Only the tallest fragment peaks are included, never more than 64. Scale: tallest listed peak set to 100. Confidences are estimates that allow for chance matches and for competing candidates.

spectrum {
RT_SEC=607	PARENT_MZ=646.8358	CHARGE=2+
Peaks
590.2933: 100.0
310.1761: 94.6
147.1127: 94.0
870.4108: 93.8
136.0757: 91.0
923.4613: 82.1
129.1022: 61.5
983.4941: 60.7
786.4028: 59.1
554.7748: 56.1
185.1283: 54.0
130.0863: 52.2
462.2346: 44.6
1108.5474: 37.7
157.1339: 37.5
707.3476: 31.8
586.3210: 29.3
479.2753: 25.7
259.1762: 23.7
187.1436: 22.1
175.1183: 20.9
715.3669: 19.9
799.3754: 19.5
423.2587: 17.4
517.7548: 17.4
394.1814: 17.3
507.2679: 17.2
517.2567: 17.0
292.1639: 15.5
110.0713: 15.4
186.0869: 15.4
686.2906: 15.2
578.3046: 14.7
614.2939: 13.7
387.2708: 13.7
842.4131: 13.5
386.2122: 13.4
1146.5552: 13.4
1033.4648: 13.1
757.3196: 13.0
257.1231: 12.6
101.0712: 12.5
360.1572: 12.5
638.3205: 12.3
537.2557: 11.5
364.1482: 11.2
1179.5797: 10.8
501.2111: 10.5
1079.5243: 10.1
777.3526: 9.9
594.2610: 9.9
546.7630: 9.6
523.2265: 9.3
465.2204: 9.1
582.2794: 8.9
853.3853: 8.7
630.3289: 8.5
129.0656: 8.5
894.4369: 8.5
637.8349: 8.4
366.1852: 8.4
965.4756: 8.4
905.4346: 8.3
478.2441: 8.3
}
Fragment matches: y1 147.11, y2 310.18, y3 423.26, y4 586.32, y5 715.37, y6 786.40, y7 923.46, y7++ 462.23, y9 1108.55, y9++ 554.77, y10 1179.58, y10++ 590.29, b2 185.13, b5 507.27, b6 578.30, b7 707.35, b8 870.41, b9 983.49, b10 1146.56, y1-H2O 129.10, y1-NH3 130.09, y2-H2O 292.16, y8-H2O++ 517.26, y8-NH3++ 517.75, b8-NH3 853.39, b9-H2O 965.48, a2 157.13, a5 479.28, a8 842.41, parent-H2O++ 637.83, parent-NH3++ 638.32, internal AG 129.07, internal GQ 186.09, internal AGQ 257.12, internal AEY 364.15, internal AGQH 394.18, internal HAEY 501.21, imm. Q 101.07, imm. H 110.07, imm. Y 136.08
Interpretation: IAGQHAEYLYK
Certainty: almost certain
Modified residues: none | Formula: C60H89N15O17 | Mass error: +0.7 ppm | Explained intensity: 82% | Bond coverage: 9 of 10 | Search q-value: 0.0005 | Precursor neutral mass: 1291.657 Da | Order taken from the database: G3-Q4

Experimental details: Experimental condition: organism: unclassified Chromatiaceae bacterium; strain: isolate SS13; material: cells. Cleaved with trypsin. Source instrument: Q Exactive HF.